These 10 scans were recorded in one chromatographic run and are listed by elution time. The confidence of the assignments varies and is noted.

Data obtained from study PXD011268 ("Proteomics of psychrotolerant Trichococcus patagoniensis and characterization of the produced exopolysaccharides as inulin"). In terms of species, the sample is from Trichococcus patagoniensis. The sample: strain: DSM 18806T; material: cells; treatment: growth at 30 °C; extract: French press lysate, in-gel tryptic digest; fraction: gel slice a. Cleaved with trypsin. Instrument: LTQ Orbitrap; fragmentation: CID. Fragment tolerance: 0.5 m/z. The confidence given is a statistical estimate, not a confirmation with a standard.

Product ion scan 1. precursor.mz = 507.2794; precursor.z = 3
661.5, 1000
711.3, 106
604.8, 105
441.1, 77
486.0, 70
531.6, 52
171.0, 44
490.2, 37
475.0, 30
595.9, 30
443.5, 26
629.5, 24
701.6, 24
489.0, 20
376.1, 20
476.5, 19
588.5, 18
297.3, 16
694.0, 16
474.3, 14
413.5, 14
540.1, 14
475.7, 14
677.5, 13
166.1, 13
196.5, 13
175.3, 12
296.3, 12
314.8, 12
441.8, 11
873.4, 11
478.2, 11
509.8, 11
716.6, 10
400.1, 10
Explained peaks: 171.0 (a2) | 441.1 (b4) | 595.9 (y10-H2O++) | 604.8 (y10++) | 661.5 (y11++) | 711.3 (y12++)
Rank 1: VVLEEKKPMM[+15.9949]TAK [0.55]; alternatively VVLEEKKPM[+15.9949]MTAK [0.45]
Too few site-determining ions to place the modification firmly.

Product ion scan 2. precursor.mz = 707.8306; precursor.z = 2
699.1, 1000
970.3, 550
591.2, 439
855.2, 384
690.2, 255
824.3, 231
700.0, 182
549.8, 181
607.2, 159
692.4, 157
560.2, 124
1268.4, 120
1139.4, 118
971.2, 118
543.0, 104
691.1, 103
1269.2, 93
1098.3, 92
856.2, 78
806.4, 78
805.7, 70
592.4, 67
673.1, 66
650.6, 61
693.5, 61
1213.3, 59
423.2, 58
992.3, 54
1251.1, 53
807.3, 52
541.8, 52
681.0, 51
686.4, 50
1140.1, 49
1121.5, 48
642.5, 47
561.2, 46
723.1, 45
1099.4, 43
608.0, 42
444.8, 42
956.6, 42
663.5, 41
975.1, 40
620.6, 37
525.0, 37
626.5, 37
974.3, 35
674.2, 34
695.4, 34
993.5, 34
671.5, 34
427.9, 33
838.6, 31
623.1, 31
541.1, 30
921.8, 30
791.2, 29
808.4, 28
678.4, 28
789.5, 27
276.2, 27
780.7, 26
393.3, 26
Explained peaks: 423.2 (y3) | 543.0 (b5-NH3) | 549.8 (y9++) | 560.2 (b5) | 561.2 (b5 13C) | 591.2 (y5) | 592.4 (y5 13C) | 607.2 (y10++) | 692.4 (y6) | 693.5 (y6 13C) | 699.1 (parent-H2O++) | 723.1 (b6) | 824.3 (b7) | 855.2 (y7) | 856.2 (y7 13C) | 970.3 (y8) | 971.2 (y8 13C) | 974.3 (b9-H2O) | 992.3 (b9) | 993.5 (b9 13C) | 1098.3 (y9) | 1099.4 (y9 13C) | 1139.4 (b10) | 1268.4 (b11) | 1269.2 (b11 13C)
Rank 1: NSDKDYTPAFEK [0.99]

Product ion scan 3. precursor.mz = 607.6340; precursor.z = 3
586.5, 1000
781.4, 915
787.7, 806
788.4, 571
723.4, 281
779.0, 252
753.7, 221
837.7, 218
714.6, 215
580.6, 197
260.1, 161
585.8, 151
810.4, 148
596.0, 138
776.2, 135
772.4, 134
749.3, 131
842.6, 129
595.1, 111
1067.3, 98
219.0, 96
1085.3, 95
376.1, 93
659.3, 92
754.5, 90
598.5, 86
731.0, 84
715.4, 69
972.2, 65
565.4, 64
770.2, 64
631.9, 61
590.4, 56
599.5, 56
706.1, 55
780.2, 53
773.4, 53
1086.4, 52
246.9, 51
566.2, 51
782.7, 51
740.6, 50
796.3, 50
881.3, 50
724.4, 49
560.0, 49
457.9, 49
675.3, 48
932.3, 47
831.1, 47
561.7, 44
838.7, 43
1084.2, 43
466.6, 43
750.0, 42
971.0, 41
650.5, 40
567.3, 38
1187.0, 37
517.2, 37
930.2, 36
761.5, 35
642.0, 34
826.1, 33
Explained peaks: 219.0 (a2) | 246.9 (b2) | 260.1 (y2) | 376.1 (b3) | 466.6 (b8++) | 560.0 (y9++) | 586.5 (y10-H2O++) | 595.1 (y10++) | 659.3 (y11++) | 675.3 (y5) | 723.4 (y12++) | 772.4 (b13-H2O++) | 776.2 (y6) | 779.0 (y13-H2O++) | 781.4 (b13++) | 787.7 (y13++) | 837.7 (y14++ or b14++) | 932.3 (b8)
Rank 1: M[+15.9949]VEQQAQTITHYDLK [0.99]

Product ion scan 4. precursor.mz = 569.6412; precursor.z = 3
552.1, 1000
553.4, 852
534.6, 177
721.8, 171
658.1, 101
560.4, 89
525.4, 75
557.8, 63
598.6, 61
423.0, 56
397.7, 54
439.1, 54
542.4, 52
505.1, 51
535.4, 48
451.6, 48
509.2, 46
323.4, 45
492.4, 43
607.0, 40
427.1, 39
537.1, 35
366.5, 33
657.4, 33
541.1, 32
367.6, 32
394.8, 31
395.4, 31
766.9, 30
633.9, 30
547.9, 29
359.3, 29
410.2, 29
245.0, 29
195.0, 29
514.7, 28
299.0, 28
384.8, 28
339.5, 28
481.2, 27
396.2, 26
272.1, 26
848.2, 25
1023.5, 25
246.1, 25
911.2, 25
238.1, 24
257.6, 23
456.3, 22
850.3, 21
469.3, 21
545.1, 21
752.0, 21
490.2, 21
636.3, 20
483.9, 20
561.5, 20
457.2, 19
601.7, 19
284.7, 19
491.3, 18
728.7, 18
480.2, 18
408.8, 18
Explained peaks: 359.3 (y3) | 553.4 (b10++) | 658.1 (y12++) | 721.8 (y13++) | 766.9 (b14++)
Rank 1: TYQILGEATKQDLAR [0.99]

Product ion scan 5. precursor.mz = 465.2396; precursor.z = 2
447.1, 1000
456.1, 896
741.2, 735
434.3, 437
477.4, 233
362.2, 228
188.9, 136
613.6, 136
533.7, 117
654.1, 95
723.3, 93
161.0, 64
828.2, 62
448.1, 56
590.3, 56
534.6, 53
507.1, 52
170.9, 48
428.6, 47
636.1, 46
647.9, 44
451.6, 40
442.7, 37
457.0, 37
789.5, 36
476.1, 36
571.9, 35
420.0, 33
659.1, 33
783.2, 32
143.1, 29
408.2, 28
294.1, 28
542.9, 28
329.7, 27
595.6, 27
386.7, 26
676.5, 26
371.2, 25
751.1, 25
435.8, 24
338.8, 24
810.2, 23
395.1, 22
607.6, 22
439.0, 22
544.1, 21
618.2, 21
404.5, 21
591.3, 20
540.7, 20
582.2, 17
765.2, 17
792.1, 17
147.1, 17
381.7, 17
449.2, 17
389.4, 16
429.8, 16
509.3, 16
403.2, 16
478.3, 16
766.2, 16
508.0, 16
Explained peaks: 170.9 (b2-H2O) | 188.9 (b2) | 294.1 (y2) | 362.2 (y6-H2O++) | 456.1 (parent-H2O++) | 507.1 (y4) | 508.0 (y4 13C) | 618.2 (b6-H2O) | 636.1 (b6) | 654.1 (y5) | 723.3 (y6-H2O) | 741.2 (y6) | 765.2 (b7-H2O) | 783.2 (b7) | 810.2 (y7-H2O) | 828.2 (y7)
Rank 1: TSSFNVFK [0.99]

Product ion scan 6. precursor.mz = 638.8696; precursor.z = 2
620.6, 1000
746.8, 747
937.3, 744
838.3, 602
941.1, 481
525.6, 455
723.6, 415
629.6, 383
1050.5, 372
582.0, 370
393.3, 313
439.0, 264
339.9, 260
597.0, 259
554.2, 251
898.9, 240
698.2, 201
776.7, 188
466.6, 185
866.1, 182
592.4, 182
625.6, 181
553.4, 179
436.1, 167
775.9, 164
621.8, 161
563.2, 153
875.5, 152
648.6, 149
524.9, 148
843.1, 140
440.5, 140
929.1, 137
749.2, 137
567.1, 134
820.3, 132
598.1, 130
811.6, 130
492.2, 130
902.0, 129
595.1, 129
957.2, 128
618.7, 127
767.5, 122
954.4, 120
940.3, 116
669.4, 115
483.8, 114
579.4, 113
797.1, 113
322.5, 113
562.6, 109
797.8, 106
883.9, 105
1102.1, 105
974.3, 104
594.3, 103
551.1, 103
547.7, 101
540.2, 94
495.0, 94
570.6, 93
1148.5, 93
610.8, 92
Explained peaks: 393.3 (y3) | 492.2 (y4) | 525.6 (y10++) | 554.2 (b5) | 579.4 (y5) | 629.6 (parent-H2O++) | 698.2 (b7) | 820.3 (y8-H2O) | 838.3 (y8) | 937.3 (y9) | 1050.5 (y10)
Rank 1: LLLVDGSSVAFR [0.99]

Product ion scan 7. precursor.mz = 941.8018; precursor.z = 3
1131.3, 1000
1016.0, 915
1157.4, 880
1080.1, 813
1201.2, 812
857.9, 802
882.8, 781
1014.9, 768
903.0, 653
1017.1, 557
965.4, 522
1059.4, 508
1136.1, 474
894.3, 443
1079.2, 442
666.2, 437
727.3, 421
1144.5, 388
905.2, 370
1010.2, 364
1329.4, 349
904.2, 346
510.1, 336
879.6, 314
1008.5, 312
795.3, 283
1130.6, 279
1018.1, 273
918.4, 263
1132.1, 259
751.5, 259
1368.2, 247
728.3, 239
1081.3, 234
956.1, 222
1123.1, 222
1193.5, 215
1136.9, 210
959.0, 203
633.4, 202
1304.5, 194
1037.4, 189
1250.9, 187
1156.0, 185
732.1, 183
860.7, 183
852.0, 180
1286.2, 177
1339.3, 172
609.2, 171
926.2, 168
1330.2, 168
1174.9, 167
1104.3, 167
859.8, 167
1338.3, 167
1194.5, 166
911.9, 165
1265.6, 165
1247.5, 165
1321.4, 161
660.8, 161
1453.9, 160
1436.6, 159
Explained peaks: 510.1 (y4) | 609.2 (y5) | 666.2 (y6) | 795.3 (y7) | 882.8 (y15++) | 894.3 (y8) | 918.4 (y16++) | 965.4 (b18++) | 1014.9 (b19++) | 1037.4 (y19-H2O++) | 1059.4 (b11) | 1157.4 (b22++) | 1201.2 (b23++) | 1265.6 (b24-H2O++) | 1339.3 (b25++)
Rank 1: VVYDAAIKAGAPADC[+57.0215]IQWVEGVSM[+15.9949]EK [0.99]

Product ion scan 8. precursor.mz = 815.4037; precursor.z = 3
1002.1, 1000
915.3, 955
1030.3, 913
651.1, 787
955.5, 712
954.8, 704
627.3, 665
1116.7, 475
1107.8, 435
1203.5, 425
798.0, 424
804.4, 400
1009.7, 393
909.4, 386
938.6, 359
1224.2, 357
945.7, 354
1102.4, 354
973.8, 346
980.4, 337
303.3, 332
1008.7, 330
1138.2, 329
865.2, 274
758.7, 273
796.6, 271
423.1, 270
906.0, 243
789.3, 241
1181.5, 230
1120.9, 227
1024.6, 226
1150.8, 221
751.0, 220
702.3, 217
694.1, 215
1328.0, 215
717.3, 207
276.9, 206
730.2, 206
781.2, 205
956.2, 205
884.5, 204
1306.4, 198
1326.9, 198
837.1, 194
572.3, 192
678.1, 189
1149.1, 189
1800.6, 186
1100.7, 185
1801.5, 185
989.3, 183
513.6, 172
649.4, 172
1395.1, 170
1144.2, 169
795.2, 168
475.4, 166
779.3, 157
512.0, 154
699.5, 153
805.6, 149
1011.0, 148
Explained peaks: 423.1 (y3) | 572.3 (y9++) | 627.3 (b6) | 651.1 (b12++) | 804.4 (y13++) | 909.4 (y15++) | 915.3 (y7) | 938.6 (b9) | 954.8 (b17++) | 973.8 (y16++) | 1009.7 (b10) | 1030.3 (y8) | 1116.7 (y19++) | 1306.4 (y10)
Rank 1: VIDGLEPITAEYLDYDTLM[+15.9949]EK [0.99]

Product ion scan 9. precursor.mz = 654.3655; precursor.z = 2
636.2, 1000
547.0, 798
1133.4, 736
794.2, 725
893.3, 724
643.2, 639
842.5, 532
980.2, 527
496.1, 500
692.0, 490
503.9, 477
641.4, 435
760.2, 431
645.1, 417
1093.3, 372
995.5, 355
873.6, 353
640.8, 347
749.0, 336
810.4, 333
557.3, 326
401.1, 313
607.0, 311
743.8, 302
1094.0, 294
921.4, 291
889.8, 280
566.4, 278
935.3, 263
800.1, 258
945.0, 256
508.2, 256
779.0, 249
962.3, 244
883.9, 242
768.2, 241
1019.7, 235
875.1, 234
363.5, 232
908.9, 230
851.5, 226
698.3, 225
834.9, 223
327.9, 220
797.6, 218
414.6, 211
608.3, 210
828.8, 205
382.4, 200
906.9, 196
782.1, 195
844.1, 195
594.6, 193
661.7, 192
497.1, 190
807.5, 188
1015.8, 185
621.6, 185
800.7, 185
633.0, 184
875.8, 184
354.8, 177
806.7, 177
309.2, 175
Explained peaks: 327.9 (b3) | 401.1 (y3) | 496.1 (b5-H2O) | 497.1 (b5-H2O 13C) | 643.2 (b6) | 645.1 (parent-H2O++) | 794.2 (y6) | 893.3 (y7) | 980.2 (y8) | 1093.3 (y9) | 1133.4 (b10)
Rank 1: DVLSVETYLLR [0.99]

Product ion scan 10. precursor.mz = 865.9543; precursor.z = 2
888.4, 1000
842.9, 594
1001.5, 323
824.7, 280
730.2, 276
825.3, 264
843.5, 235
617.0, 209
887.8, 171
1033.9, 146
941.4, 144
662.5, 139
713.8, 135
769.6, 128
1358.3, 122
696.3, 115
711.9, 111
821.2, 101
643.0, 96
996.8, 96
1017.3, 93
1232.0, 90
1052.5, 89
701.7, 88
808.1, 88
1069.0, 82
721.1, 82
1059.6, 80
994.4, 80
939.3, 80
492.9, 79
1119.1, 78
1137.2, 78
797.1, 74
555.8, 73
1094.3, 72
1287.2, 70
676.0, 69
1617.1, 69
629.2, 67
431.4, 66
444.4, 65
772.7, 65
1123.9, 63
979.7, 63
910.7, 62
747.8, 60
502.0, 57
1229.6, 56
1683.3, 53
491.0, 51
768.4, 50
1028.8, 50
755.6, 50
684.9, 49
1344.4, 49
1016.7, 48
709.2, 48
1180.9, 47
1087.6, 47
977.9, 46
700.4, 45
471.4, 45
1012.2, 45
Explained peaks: 502.0 (b5) | 617.0 (b6) | 662.5 (y6) | 730.2 (b7) | 825.3 (b8-H2O) | 843.5 (b8) | 888.4 (y8) | 1001.5 (y9) | 1229.6 (y11)
Rank 1: GESLDDLLPEAFAVVR [0.99]